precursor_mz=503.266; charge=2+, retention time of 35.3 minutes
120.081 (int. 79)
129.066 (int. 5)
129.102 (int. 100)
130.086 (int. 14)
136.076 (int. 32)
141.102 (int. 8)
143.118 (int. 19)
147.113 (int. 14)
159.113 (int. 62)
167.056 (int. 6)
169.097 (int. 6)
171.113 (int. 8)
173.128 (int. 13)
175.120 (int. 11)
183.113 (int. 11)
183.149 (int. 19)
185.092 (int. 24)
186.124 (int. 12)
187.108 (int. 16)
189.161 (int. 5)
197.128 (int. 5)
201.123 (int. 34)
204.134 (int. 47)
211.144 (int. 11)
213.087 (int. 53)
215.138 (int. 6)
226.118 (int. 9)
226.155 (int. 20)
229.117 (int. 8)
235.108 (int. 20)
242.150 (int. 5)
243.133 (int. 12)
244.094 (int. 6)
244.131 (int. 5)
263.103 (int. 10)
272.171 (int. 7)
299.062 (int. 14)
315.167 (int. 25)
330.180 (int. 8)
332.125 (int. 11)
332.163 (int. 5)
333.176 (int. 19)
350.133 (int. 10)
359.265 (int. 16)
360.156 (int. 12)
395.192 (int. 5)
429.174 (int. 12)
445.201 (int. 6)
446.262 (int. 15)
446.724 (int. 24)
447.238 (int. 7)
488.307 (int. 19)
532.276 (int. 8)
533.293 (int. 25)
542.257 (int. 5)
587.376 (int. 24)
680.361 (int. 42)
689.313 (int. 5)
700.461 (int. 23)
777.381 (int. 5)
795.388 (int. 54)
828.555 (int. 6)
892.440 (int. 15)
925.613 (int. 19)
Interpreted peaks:
y1: 147.11
y2: 204.13
y3: 333.18
y4: 446.26
y5: 533.29
y6: 680.36
y7: 795.39
y8: 892.44
y8^2: 446.72
b2: 211.14
y1-H2O: 129.10
y1-NH3: 130.09
y2-H2O: 186.12
y2-NH3: 187.11
y3-H2O: 315.17
y7-H2O: 777.38
b5-H2O: 542.26
a2: 183.15
DFS-H2O internal: 332.13
DFS internal: 350.13
PDF internal: 360.16
PDFSLE internal: 689.31
imm. F: 120.08
First choice: LPDFSLEGK - 99%
Modified residues: none
Calculated mass: 1004.5179 Da
Explained intensity: 50%
Backbone bonds with an ion: 8 of 8
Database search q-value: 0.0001
Neutral mass: 1004.517 Da
Peptide ends: one end was not made by the enzyme

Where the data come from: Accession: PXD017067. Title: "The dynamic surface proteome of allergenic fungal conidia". Conditions of this sample: organism: Alternaria alternata; material: resting conidia. The peptides come from proteins digested with trypsin. MS used: Q Exactive.